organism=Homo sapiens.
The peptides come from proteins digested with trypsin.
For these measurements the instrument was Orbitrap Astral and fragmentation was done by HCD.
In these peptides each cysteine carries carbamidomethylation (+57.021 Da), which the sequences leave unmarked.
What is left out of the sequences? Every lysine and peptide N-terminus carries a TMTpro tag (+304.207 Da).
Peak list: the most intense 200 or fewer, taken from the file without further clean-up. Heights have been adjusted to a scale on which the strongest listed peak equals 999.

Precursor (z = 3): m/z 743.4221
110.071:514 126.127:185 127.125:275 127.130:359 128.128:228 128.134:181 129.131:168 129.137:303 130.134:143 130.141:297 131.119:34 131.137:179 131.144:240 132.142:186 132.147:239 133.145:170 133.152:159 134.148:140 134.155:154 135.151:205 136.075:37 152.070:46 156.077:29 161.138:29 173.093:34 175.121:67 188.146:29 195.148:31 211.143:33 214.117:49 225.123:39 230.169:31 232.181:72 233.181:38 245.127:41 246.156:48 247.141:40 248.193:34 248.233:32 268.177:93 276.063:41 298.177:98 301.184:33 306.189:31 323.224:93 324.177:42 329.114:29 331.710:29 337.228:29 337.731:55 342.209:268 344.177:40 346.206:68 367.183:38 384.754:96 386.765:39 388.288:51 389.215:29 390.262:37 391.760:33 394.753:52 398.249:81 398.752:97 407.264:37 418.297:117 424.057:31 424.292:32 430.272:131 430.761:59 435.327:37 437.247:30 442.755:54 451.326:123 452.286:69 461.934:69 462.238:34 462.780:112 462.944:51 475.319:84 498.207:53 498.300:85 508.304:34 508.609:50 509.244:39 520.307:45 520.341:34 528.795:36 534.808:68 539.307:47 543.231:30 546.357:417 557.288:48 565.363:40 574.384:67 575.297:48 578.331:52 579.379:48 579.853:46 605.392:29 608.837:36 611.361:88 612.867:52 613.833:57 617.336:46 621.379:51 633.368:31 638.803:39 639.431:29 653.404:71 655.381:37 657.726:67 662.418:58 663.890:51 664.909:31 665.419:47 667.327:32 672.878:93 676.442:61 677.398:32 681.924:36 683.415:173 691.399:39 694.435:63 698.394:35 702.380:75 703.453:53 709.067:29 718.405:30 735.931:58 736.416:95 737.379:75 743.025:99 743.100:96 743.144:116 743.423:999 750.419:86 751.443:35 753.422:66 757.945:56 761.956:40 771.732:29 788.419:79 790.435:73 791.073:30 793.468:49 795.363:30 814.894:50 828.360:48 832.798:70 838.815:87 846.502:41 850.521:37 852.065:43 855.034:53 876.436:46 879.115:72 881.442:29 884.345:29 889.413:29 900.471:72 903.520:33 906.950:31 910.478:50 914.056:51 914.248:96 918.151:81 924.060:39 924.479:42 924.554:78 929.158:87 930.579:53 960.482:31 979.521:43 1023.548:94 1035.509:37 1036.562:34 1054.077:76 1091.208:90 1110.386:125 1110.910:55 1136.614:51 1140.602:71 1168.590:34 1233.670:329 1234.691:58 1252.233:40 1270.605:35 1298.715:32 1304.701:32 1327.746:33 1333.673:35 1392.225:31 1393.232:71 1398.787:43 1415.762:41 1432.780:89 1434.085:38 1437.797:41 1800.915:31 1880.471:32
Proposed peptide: LQHIQAPLSWELVRPH, probability 0.99
Error: -4.7 ppm
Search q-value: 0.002
Neutral mass: 2227.244 Da
Termini: one end was not made by the enzyme
Stretches of unproven order: S9-W10, V13-P15
Interpreted peaks: 156.08 is y1, 508.30 is y4, 621.38 is y5, 750.42 is y6, 1023.55 is y8, 1136.61 is y9, 1233.67 is y10, 617.34 is y10^2, 1304.70 is y11, 1432.78 is y12, 418.30 is b1, 546.36 is b2, 683.42 is b3, 342.21 is b3^2, 398.75 is b4^2, 924.55 is b5, 462.78 is b5^2, 498.30 is b6^2, 1415.76 is y12-NH3, 743.42 is precursor^3, 298.18 is int(PLS), 110.07 is imm. H, 126.13 is tag reporter, 127.13 is tag reporter, 127.13 is tag reporter, 128.13 is tag reporter, 128.13 is tag reporter, 129.13 is tag reporter, 129.14 is tag reporter, 130.13 is tag reporter, 130.14 is tag reporter, 131.14 is tag reporter, 131.14 is tag reporter, 132.14 is tag reporter, 132.15 is tag reporter, 133.15 is tag reporter, 133.15 is tag reporter, 134.15 is tag reporter, 134.16 is tag reporter, 135.15 is tag reporter